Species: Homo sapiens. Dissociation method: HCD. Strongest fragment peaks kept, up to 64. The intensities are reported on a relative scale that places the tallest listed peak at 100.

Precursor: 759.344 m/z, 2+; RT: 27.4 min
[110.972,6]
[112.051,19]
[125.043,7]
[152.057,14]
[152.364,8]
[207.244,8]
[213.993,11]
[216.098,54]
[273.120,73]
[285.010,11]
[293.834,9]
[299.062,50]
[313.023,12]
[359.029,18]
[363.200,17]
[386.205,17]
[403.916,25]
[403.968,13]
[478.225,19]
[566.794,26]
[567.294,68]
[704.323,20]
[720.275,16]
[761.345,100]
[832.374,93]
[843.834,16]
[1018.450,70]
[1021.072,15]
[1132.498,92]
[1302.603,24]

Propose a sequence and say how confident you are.
SQGLNGEAGPEDSTR - 99%

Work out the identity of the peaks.
761.345 y7, 832.374 y8, 1132.498 y11, 273.120 b3, 1018.450 y10, 216.098 b2, 1302.603 y13, 704.323 y6, 478.225 y4, 386.205 b4, 363.200 y3

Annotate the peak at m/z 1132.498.
The signal at m/z 1132.498 is annotated y11: the last 11 residues (NGEAGPEDSTR), charge 1+.

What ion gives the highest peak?
You are looking at y7 at m/z 761.345, which corresponds to the last 7 residues (GPEDSTR), charge 1+.